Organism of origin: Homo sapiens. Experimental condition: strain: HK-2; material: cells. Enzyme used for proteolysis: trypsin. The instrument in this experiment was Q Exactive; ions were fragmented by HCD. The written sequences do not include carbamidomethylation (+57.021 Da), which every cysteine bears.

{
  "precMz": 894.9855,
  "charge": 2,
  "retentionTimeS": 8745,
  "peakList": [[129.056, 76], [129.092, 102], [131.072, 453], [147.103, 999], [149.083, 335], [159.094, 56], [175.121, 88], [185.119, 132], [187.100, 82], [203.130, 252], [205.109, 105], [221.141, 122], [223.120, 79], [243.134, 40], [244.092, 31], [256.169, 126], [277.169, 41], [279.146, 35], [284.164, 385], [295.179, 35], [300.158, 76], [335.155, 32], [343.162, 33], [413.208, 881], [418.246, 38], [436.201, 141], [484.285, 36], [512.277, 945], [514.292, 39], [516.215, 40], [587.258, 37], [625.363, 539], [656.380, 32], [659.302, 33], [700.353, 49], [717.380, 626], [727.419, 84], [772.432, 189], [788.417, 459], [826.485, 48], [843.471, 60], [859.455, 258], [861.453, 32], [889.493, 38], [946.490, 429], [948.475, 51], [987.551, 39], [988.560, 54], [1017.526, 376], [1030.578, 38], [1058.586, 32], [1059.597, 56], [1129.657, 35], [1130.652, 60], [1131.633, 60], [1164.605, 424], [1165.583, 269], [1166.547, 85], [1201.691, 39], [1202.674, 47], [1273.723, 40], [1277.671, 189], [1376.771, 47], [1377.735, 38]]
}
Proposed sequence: [+42.0106]-AGLEVLFASAAPAITCR
Reliability: 0.99
PTMs: acetylation on the N-terminus; Cleavages seen: 12 of 16; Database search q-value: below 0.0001; From protein: Proteasome inhibitor PI31 subunit (PSMF1, Q92530); Protein positions: 2-18; Organism: Homo sapiens; Observed mass: 1787.956 Da; Order not shown by the fragments: A1-L3, P12-I14
Annotated peaks:
* 175.121 = y1
* 335.155 = y2
* 436.201 = y3
* 717.380 = y6
* 788.417 = y7
* 859.455 = y8
* 946.490 = y9
* 1017.526 = y10
* 1164.605 = y11
* 1277.671 = y12
* 284.164 = b3
* 413.208 = b4
* 512.277 = b5
* 625.363 = b6
* 772.432 = b7
* 843.471 = b8
* 700.353 = y6-NH3
* 256.169 = a3
* 484.285 = a5
* 300.158 = GLE internal